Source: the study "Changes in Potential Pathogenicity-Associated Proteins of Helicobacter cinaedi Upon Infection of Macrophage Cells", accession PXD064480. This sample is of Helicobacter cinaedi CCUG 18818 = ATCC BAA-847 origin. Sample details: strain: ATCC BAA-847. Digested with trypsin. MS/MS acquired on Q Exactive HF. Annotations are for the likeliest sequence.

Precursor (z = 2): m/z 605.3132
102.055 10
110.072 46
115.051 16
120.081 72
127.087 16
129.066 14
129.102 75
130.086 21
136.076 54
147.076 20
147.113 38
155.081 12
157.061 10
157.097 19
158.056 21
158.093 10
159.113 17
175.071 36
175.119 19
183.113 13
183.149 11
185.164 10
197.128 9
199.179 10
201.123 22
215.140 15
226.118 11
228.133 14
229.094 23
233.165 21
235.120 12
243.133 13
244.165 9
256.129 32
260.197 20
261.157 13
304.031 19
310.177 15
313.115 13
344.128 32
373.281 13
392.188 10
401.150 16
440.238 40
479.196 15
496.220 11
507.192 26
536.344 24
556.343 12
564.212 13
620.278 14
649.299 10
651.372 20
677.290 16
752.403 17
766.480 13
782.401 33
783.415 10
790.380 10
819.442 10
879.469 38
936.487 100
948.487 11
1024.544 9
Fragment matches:
y1 +K 147.11
y2 +L 260.20
y3 +I 373.28
y4 +Y 536.34
y5 +D 651.37
y7 +PM 879.47
y7 2+ 440.24
y8 +G 936.49
b2 +SS 175.07
y1-H2O 129.10
y1-NH3 130.09
b2-H2O 157.06
b3-H2O 256.13
a2 147.08
int PMD 344.13
int GPMD 401.15
int PMDY 507.19
int PMDYI 620.28
immonium Y 136.08
Hits:
1) SSVGPMDYILK [very high]
Mods: none
Theoretical neutral mass: 1208.6111 Da
Mass error: +0.6 ppm
Backbone bonds with an ion: 8 of 10
Residues whose order the peaks leave open: P5-M6